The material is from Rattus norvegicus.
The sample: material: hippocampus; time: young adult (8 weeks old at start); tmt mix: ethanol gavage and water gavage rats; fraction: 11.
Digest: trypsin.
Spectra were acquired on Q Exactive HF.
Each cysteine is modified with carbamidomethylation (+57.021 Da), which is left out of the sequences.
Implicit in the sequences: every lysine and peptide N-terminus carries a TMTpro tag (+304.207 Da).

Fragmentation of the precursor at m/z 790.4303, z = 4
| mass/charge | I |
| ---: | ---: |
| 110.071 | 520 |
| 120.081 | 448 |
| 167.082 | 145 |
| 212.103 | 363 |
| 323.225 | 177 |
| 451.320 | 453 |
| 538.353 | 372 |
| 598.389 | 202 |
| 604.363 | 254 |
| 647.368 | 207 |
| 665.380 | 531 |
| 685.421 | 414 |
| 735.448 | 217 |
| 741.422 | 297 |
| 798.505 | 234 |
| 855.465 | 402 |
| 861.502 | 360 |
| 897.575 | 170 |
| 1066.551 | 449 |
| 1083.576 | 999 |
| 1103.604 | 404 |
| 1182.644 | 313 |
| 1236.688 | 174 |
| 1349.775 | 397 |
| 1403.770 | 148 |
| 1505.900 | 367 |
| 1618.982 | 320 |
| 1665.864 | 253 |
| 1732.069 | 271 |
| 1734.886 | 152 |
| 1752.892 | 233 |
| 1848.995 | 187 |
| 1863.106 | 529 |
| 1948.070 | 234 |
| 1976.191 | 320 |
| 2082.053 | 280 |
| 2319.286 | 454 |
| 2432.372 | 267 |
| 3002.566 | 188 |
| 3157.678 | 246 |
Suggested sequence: SATTPVNQIQETISNNCVVIFSK
Match probability: 90%
Modified residues: only the fixed ones
Calculated mass: 3157.6938 Da
Precursor mass error: -0.6 ppm
Share of listed intensity explained: 35%
Cleavages seen: 8 of 22
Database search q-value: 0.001
From protein: Glutaredoxin-2, mitochondrial (Glrx2, Q6AXW1)
Neutral mass: 3157.692 Da
Order not fixed by the main ion series: S1-T4, P5-V6, N7-Q8, I9-V18
Fragment matches:
451.32 → y1
538.35 → y2
685.42 → y3
798.51 → y4
897.58 → y5
665.38 → b4
861.50 → b6
1103.60 → b8
1083.58 → y16-H2O++
647.37 → b4-H2O
120.08 → immonium F